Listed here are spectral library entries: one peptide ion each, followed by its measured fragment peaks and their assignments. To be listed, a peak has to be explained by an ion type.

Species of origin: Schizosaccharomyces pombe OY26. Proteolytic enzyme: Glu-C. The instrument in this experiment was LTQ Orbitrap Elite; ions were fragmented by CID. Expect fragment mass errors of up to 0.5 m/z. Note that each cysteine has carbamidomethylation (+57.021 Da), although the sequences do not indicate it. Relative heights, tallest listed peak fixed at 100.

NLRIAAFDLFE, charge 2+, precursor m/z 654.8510
295.3; 35.8 y2
384.4; 9.2 b3
497.4; 11.1 b4
507.8; 40.2 b9++
523.3; 24.1 y4
524.2; 6.0 y4 iso1
568.3; 41.4 b5
581.7; 54.8 b10++
611.5; 17.6 a6
670.4; 8.6 y5
741.6; 11.1 y6
786.5; 64.3 b7
787.5; 16.7 b7 iso1
901.5; 37.3 b8
902.7; 12.4 b8 iso1
1014.6; 100.0 b9
1015.6; 45.8 b9 iso1
1161.7; 11.8 b10
1162.8; 7.3 b10 iso1
Reliability: very high, 99%

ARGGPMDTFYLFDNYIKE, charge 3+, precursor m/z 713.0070
276.1; 10.9 y2
389.3; 2.4 y3
467.6; 3.5 b9++
570.4; 2.5 b6
605.4; 7.2 b11++
781.6; 7.7 y6
874.9; 9.1 b15++
928.7; 7.3 y7
929.7; 3.9 y7 iso1
931.8; 100.0 b16++
995.4; 11.4 b17++
Reliability: very high, 99%